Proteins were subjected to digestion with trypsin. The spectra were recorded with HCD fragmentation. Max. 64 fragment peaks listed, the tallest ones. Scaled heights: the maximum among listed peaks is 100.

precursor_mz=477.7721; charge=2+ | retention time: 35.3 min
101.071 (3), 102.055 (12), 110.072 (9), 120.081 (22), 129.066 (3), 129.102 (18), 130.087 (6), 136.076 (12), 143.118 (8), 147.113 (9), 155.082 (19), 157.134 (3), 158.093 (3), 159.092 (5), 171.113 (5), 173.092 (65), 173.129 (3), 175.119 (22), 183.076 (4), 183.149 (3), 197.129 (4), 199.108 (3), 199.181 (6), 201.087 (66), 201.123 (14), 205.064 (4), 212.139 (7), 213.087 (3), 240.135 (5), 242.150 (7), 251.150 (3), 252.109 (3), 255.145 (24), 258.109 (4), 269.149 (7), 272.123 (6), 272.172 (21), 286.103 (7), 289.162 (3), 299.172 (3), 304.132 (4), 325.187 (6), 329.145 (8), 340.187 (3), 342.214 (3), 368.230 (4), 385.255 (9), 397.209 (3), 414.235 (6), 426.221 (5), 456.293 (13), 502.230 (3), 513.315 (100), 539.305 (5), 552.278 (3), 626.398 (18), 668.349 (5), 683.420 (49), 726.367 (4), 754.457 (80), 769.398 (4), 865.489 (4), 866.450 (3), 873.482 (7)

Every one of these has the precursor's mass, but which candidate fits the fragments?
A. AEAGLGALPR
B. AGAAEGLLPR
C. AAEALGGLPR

A, AEAGLGALPR.

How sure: 0.99
Assignments:
175.119 y1
272.172 y2
385.255 y3
456.293 y4
513.315 y5
626.398 y6
683.420 y7
342.214 y7 2+
754.457 y8
201.087 b2
272.123 b3
329.145 b4
158.093 y1-NH3
255.145 y2-NH3
368.230 y3-NH3
865.489 y9-H2O
183.076 b2-H2O
552.278 b7-H2O
173.092 a2
101.071 internal AG-CO
129.066 internal AG
143.118 internal GL-CO
171.113 internal GL
242.150 internal AGL
258.109 internal EAG
299.172 internal AGLG
102.055 imm E